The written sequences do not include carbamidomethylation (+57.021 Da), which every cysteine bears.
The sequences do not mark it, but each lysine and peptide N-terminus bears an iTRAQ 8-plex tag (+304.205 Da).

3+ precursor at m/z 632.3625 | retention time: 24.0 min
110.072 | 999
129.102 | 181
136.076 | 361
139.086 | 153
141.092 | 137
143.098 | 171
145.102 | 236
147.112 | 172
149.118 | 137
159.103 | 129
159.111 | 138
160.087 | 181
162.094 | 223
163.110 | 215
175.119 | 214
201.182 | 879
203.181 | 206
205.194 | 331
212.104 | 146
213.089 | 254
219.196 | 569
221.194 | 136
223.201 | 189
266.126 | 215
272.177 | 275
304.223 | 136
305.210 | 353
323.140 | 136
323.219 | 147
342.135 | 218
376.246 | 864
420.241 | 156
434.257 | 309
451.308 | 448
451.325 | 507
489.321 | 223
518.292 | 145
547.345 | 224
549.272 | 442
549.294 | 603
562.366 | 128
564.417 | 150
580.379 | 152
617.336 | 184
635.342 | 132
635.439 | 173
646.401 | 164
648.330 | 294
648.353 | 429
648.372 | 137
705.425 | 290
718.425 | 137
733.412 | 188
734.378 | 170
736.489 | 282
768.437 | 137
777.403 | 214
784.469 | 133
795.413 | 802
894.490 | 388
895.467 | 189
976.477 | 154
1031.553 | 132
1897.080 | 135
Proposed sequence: EDVFVHQTAIK
Match confidence: 99%
Formula: C72[13C]14H139N21[15N]2O24
Calculated mass: 1894.0774 Da
Backbone bonds with an ion: 9 of 10
Fragment ions: 110.072 H immonium; 434.257 b(1); 451.325 y(1); 549.272 b(2); 635.439 y(3); 648.353 b(3); 736.489 y(4); 777.403 b(4)-H2O; 795.413 b(4); 894.490 b(5); 1031.553 b(6)

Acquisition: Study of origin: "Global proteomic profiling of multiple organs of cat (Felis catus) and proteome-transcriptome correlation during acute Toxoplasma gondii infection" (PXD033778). The biological source of the sample is Felis catus. Sample conditions: time: 7 days post-infection. Peptides were generated by digestion with trypsin. Mass spectrometer used: TripleTOF 5600.